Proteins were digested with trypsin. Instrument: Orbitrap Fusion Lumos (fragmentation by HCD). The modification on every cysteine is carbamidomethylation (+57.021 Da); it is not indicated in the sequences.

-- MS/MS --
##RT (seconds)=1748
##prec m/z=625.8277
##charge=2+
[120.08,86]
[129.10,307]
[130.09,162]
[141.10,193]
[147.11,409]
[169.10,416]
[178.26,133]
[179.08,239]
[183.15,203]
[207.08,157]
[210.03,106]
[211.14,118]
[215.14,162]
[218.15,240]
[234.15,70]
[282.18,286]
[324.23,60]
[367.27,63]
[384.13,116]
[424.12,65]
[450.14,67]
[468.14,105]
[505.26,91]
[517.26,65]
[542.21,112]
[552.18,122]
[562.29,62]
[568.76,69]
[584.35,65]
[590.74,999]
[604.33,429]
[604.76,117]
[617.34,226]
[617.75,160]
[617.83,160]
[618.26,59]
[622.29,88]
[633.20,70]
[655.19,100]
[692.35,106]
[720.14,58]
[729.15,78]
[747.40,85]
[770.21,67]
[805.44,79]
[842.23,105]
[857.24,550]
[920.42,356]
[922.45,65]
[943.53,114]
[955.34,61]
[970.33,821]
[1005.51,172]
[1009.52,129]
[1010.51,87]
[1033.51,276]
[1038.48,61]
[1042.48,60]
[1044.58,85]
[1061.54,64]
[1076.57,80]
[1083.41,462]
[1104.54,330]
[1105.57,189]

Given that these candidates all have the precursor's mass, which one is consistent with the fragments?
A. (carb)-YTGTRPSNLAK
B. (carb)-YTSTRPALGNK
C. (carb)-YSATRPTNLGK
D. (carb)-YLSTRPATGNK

The answer is (carb)-YTGTRPSNLAK, option A. Compare the matched b and y ions: 10 for A, 5 for B, 5 for C and 4 for D.

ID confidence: 90%
Matched peaks:
* 147.11 = y1
* 920.42 = b8
* 1104.54 = b10
* 129.10 = y1-H2O
* 1033.51 = b9
* 218.15 = y2
* 179.08 = a1
* 1005.51 = a9
* 130.09 = y1-NH3
* 207.08 = b1
* 943.53 = y9
* 622.29 = b5
* 1044.58 = y10
* 517.26 = b9++